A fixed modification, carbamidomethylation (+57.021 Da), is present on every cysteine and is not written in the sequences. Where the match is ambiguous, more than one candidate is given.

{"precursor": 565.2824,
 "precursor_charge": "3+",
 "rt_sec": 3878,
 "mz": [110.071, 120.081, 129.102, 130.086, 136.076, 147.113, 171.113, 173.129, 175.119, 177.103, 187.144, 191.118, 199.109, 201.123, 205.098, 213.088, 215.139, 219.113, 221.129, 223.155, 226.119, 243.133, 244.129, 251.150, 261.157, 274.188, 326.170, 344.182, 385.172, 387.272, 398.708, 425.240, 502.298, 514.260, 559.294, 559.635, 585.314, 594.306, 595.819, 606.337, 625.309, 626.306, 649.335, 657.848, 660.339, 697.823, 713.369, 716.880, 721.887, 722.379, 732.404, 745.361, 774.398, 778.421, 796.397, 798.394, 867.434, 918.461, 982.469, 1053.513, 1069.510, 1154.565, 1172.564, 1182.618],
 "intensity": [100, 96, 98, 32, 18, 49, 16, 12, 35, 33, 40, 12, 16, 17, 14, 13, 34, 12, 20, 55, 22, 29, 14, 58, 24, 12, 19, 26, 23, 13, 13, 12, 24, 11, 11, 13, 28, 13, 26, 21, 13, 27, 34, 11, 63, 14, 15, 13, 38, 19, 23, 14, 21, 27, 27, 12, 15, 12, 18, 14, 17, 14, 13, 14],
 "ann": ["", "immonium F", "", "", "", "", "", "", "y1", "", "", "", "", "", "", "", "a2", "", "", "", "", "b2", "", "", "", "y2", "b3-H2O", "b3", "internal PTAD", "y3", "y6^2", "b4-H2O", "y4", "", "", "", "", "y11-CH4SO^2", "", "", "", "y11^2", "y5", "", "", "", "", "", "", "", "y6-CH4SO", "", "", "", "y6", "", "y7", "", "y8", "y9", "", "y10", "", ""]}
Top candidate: IETVPTADAFM(ox)DLVR [high]
PTMs: oxidation on M11
Theoretical neutral mass: 1692.8393 Da
Intensity explained: 32%
Bonds covered: 13 of 14
Protein's organism: Mus musculus
Measured neutral mass: 1692.825 Da
Residues the ladder does not order: I1-E2

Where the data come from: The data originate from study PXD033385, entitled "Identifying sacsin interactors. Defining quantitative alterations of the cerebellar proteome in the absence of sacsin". The study covers Homo sapiens and Mus musculus. Sample conditions: strain: C57BL/6; material: cerebellum; genotype: Sacs knockout; extract: whole tissue lysate (8 M urea); method: Orbitrap Exploris 480. The peptides come from proteins digested with trypsin. Fragmentation was carried out by HCD.